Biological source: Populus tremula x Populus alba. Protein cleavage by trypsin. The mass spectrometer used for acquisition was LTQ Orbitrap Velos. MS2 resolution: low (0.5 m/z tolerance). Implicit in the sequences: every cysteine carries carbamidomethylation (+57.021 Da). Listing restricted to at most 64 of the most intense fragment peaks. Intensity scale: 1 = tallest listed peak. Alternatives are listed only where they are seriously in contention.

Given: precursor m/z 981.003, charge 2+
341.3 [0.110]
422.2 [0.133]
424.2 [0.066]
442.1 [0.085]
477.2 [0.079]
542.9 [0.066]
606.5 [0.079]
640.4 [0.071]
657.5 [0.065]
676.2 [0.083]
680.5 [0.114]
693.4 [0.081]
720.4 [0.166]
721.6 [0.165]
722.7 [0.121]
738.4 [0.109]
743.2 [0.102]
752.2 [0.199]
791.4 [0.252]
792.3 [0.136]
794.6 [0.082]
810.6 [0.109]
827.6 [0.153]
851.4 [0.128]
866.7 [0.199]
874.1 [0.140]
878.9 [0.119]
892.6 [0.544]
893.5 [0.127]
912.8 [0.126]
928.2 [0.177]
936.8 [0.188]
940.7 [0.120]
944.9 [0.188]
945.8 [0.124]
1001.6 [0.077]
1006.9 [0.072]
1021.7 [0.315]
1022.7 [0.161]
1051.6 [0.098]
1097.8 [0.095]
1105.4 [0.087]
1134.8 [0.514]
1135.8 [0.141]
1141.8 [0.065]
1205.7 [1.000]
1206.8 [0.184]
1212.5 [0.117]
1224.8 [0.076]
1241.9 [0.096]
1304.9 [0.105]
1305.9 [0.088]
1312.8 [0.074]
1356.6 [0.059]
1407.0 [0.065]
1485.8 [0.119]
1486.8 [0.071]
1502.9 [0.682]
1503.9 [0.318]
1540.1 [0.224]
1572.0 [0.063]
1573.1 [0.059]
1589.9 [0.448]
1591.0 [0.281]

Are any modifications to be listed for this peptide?
Yes. What should be reported: oxidation on M18.

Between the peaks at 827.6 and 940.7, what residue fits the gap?
For a gap of 113.1, the match is leucine or isoleucine (L/I), with residue mass 113.1.

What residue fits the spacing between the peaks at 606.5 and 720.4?
Between the peaks lies a gap of 113.9, matching asparagine (N), for which the residue mass is 114.0.

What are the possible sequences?
SNAVSPTVALETANALQM[+15.9949]K, probability 99%

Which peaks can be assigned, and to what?
m/z 422.2: y3
m/z 606.5: y5
m/z 720.4: y6
m/z 791.4: y7
m/z 892.6: y8
m/z 1021.7: y9
m/z 1134.8: y10
m/z 1205.7: y11
m/z 1304.9: y12
m/z 1502.9: y14
m/z 752.2: y14 2+
m/z 1589.9: y15
m/z 657.5: b7
m/z 827.6: b9
m/z 940.7: b10
m/z 1241.9: b13
m/z 1540.1: b16
m/z 1485.8: y14-NH3
m/z 743.2: y14-H2O 2+
m/z 1572.0: y15-H2O
m/z 442.1: b5-NH3
m/z 640.4: b7-NH3
m/z 738.4: b8-H2O
m/z 810.6: b9-NH3
m/z 1051.6: b11-H2O
m/z 1224.8: b13-NH3
m/z 792.3: y7 M+1
m/z 893.5: y8 M+1
m/z 1022.7: y9 M+1
m/z 1135.8: y10 M+1
m/z 1206.8: y11 M+1
m/z 1305.9: y12 M+1
m/z 1486.8: y14-NH3 M+1
m/z 1503.9: y14 M+1
m/z 1573.1: y15-H2O M+1
m/z 1591.0: y15 M+1

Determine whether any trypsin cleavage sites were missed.
None were missed.

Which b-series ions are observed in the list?
b7, b9, b10, b13 and b16.